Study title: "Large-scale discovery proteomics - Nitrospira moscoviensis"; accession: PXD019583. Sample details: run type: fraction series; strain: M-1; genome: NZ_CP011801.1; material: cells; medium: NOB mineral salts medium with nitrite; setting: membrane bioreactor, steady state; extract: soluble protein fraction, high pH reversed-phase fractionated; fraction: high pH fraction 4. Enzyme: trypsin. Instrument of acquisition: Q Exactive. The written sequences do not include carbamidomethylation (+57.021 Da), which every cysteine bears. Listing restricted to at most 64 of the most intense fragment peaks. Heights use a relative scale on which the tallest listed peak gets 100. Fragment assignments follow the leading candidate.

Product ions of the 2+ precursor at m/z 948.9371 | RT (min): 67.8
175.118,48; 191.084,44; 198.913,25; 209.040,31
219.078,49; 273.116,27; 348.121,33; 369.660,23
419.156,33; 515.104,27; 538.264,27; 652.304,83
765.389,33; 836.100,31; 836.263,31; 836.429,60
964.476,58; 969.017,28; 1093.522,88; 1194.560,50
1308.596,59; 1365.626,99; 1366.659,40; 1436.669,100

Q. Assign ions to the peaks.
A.
1436.669	y13
1365.626	y12
1093.522	y9
652.304	y5
836.429	y7
1308.596	y11
964.476	y8
1194.560	y10
219.078	int SM
175.118	y1
191.084	int SM-CO
765.389	y6
419.156	int SMEA
348.121	int SME
273.116	int GNT
538.264	y4

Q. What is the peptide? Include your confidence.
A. ISMEAGNTEQALNSFER
Estimated probability: 0.99

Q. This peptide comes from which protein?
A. Uncharacterized protein (NITMOv2_3773, A0A0K2GH35), residues 187 to 203.

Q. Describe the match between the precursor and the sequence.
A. Calculation gives m/z 948.9414, hence an error of -4.6 ppm.